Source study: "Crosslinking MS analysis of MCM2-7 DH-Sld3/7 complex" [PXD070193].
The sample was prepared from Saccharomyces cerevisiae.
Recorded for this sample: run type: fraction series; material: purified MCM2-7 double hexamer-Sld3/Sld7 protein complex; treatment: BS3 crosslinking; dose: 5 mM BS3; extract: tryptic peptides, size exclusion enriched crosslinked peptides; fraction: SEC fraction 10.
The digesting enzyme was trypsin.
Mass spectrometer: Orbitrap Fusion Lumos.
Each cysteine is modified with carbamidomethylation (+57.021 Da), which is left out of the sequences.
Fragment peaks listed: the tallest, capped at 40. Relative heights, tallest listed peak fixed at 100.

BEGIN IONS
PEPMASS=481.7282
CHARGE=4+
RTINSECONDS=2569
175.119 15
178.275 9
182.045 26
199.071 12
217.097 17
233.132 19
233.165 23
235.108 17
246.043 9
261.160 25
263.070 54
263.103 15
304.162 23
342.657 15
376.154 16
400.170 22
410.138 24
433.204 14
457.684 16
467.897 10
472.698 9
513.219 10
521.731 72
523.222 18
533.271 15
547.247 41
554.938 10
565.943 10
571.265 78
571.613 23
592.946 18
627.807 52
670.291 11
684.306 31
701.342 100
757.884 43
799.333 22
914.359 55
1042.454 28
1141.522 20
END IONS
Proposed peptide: FDM(+15.99)IFIVKDDHNEER (near certain)
Formula: C84H126N22O28S
Theoretical neutral mass: 1922.8833 Da
Mass error: +0.2 ppm
Bond coverage: 14 of 14
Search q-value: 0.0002
Protein: Minichromosome maintenance protein 5 (MCM5, P29496)
Organism: Saccharomyces cerevisiae
Residues whose order the peaks leave open: none
Peaks accounted for:
175.12  y1
233.17  internal IF-CO
235.11  a2
261.16  internal IF
263.07  internal DM(+15.99)
263.10  b2
304.16  y2
342.66  y5(2+)
376.15  internal DM(+15.99)I
400.17  y6(2+)
410.14  b3
433.20  y3
457.68  y7(2+)
467.90  y11(3+)
513.22  y8-NH3(2+)
521.73  y8(2+)
523.22  b4
547.25  y4
571.27  y9(2+)
592.95  y14(3+)
627.81  y10(2+)
670.29  b5
684.31  y5
701.34  y11(2+)
757.88  y12(2+)
799.33  y6
914.36  y7
1042.45  y8
1141.52  y9